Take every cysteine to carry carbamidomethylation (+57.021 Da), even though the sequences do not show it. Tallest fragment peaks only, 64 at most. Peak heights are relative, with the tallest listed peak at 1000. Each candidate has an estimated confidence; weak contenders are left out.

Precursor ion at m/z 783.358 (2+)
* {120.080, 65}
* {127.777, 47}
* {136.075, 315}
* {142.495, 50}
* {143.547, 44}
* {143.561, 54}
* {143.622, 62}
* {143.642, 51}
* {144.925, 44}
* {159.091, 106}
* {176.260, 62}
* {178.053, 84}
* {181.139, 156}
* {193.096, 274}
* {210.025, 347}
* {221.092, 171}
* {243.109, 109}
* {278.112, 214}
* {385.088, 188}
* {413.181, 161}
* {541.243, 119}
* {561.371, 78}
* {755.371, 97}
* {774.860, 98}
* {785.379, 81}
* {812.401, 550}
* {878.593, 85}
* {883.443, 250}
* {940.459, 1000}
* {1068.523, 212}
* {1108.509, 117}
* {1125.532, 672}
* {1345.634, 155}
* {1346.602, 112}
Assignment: GYGYGQGAGTLNMDR(+6)
How sure: 99%
Other possibilities: none close
Modified residues: a heavy SILAC label on R15; Intensity explained: 72%; Backbone bonds with an ion: 10 of 14; Source protein: Cysteine and glycine-rich protein 2 (CSRP2, Q16527); Protein positions: 70-84; Protein's organism: Homo sapiens; Neutral mass: 1564.701 Da
Assignments:
* {120.080, 65} = unassigned
* {127.777, 47} = unassigned
* {136.075, 315} = imm(Y)
* {142.495, 50} = unassigned
* {143.547, 44} = unassigned
* {143.561, 54} = unassigned
* {143.622, 62} = unassigned
* {143.642, 51} = unassigned
* {144.925, 44} = unassigned
* {159.091, 106} = unassigned
* {176.260, 62} = unassigned
* {178.053, 84} = unassigned
* {181.139, 156} = y1
* {193.096, 274} = a2
* {210.025, 347} = unassigned
* {221.092, 171} = b2
* {243.109, 109} = internal GQG
* {278.112, 214} = b3
* {385.088, 188} = unassigned
* {413.181, 161} = unassigned
* {541.243, 119} = y4
* {561.371, 78} = unassigned
* {755.371, 97} = y6
* {774.860, 98} = precursor-NH3^2
* {785.379, 81} = unassigned
* {812.401, 550} = y7
* {878.593, 85} = unassigned
* {883.443, 250} = y8
* {940.459, 1000} = y9
* {1068.523, 212} = y10
* {1108.509, 117} = y11-NH3
* {1125.532, 672} = y11
* {1345.634, 155} = y13
* {1346.602, 112} = unassigned

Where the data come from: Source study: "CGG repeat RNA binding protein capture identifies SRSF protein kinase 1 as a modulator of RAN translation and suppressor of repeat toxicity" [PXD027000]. The biological material was derived from Homo sapiens. Conditions of this sample: strain: HEK293T; material: cells; extract: FLAG pull-down of PP7-tagged RNA. Protein cleavage by trypsin. Data were collected with HCD fragmentation on Orbitrap Fusion.